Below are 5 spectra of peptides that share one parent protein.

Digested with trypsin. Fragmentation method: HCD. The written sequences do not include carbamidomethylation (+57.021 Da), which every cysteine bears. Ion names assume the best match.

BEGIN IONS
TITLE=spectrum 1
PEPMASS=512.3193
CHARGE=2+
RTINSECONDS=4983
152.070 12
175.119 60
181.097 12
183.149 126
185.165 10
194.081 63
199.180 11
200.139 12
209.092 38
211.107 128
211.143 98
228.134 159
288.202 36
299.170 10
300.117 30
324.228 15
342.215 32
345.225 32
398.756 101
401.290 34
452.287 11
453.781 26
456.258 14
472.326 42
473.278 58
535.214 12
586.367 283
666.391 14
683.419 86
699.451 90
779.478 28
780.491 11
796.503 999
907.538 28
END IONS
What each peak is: 175.119 is y1, 288.202 is y2, 345.225 is y3, 473.278 is y4, 586.367 is y5, 699.451 is y6, 796.503 is y7, 398.756 is y7++, 228.134 is b2, 456.258 is y4-NH3, 779.478 is y7-NH3, 907.538 is y8-NH3, 211.107 is b2-NH3, 200.139 is a2, 183.149 is internal-PI-CO, 211.143 is internal-PI, 299.170 is internal-IQG, 324.228 is internal-PII, 452.287 is internal-QPII
Best candidate: VQPIIQGLR (confidence 99%)

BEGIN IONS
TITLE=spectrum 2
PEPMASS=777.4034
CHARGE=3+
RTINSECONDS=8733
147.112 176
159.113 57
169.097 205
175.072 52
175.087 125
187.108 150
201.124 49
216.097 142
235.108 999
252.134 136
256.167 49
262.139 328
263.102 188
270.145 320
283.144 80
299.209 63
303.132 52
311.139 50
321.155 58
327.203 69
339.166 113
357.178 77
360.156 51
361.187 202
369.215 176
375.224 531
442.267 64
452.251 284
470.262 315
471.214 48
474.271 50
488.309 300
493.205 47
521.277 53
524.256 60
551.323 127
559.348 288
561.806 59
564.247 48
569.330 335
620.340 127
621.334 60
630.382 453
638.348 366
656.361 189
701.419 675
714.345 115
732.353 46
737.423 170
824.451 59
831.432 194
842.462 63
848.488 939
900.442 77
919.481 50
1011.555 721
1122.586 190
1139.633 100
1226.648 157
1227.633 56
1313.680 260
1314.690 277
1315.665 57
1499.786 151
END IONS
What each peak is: 147.112 is y1, 262.139 is y2, 375.224 is y3, 488.309 is y4, 559.348 is y5, 630.382 is y6, 701.419 is y7, 848.488 is y8, 1011.555 is y9, 1226.648 is y11, 1313.680 is y12, 1499.786 is y14, 263.102 is b2, 360.156 is b3, 732.353 is b7, 831.432 is b8, 1122.586 is y10-NH3, 561.806 is y10-NH3++, 714.345 is b7-H2O, 900.442 is b9-H2O, 235.108 is a2, 159.113 is internal-VS-CO, 169.097 is internal-PA, 175.072 is internal-SS, 187.108 is internal-VS, 201.124 is internal-SL, 216.097 is internal-SQ, 252.134 is internal-PAT-H2O, 256.167 is internal-AAI, 270.145 is internal-PAT, 283.144 is internal-YF-CO, 303.132 is internal-SSQ, 311.139 is internal-YF, 327.203 is internal-AAAI, 357.178 is internal-PATS, 361.187 is internal-FAAA, 470.262 is internal-PATSL, 569.330 is internal-PATSLV, 1314.690 is y12 iso1
Best candidate: DFPATSLVSVSSQYFAAAILDK (confidence 99%)

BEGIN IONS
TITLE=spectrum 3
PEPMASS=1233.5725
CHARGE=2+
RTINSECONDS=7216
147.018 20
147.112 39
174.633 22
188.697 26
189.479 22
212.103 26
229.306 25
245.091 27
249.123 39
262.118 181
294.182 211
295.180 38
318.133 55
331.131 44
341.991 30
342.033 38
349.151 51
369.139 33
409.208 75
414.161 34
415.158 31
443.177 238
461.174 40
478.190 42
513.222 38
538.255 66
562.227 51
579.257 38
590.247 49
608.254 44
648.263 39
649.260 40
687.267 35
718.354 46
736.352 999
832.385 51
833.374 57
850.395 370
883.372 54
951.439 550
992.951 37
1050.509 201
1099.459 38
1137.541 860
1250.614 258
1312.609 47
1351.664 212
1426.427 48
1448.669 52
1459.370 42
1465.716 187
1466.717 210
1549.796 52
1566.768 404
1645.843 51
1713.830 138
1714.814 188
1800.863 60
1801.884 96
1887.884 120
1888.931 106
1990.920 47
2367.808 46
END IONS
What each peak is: 147.112 is y1, 294.182 is y2, 409.208 is y3, 538.255 is y4, 736.352 is y6, 850.395 is y7, 951.439 is y8, 1050.509 is y9, 1137.541 is y10, 1250.614 is y11, 1351.664 is y12, 1465.716 is y13, 1566.768 is y14, 1713.830 is y15, 1800.863 is y16, 1887.884 is y17, 262.118 is b2, 349.151 is b3, 478.190 is b4, 832.385 is y7-H2O, 833.374 is y7-NH3, 245.091 is b2-NH3, 648.263 is b6-H2O, 212.103 is internal-NP, 249.123 is internal-FT, 443.177 is internal-PTED, 590.247 is internal-PTEDF, 1466.717 is y13 iso1
Best candidate: FNSETSSFTNTISVTNPTEDFK (confidence 99%)

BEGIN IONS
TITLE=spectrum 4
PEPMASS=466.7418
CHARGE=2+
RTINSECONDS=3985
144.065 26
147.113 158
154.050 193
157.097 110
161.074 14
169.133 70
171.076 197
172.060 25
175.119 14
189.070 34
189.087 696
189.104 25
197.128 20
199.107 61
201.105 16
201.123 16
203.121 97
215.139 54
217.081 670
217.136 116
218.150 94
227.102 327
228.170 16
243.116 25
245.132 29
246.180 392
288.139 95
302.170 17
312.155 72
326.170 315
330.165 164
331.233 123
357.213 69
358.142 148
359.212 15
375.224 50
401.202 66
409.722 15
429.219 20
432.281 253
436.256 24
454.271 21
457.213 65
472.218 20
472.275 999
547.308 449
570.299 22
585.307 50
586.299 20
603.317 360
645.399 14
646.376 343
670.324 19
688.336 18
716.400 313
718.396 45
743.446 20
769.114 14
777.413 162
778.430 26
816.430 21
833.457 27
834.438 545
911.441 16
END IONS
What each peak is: 147.113 is y1, 246.180 is y2, 375.224 is y3, 472.275 is y4, 603.317 is y5, 716.400 is y6, 217.081 is b2, 330.165 is b3, 228.170 is y2-H2O, 357.213 is y3-H2O, 585.307 is y5-H2O, 312.155 is b3-H2O, 189.087 is a2, 302.170 is a3, 199.107 is internal-PE-CO, 217.136 is internal-IM-CO, 227.102 is internal-PE, 245.132 is internal-IM, 326.170 is internal-PEV, 358.142 is internal-MPE, 457.213 is internal-MPEV
Best candidate: SEIMPEVK (confidence 99%)

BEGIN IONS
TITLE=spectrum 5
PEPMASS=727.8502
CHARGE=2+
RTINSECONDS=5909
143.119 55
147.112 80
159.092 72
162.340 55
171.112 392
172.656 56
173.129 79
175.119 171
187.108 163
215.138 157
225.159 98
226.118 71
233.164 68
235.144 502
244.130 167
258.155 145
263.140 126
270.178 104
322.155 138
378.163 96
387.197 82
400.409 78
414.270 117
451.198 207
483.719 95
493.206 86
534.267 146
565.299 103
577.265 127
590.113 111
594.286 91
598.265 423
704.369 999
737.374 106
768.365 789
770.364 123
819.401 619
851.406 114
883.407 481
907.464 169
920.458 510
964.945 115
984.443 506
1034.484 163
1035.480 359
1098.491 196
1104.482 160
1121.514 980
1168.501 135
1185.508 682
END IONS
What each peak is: 175.119 is y1, 322.155 is y2, 451.198 is y3, 598.265 is y4, 768.365 is y6, 883.407 is y7, 984.443 is y8, 1098.491 is y9, 1185.508 is y10, 171.112 is b2, 270.178 is b3, 258.155 is y2-CH4SO, 387.197 is y3-CH4SO, 534.267 is y4-CH4SO, 704.369 is y6-CH4SO, 819.401 is y7-CH4SO, 483.719 is y8-H2O++, 1034.484 is y9-CH4SO, 1121.514 is y10-CH4SO, 1168.501 is y10-NH3, 143.119 is a2, 226.118 is internal-GVS-H2O, 244.130 is internal-GVS
Best candidate: LGVSNTDGLFEM(ox)R (confidence 99%)

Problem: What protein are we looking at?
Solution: Membrane protein insertase YidC (yidC, Q6MGL3, Bdellovibrio bacteriovorus).

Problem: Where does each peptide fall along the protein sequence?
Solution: LGVSNTDGLFEMR (122-134), FNSETSSFTNTISVTNPTEDFK (171-192), DFPATSLVSVSSQYFAAAILDK (245-266), SEIMPEVK (267-274), VQPIIQGLR (384-392).

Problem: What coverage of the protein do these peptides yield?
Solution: Coverage: 74 of 539 residues, 14%.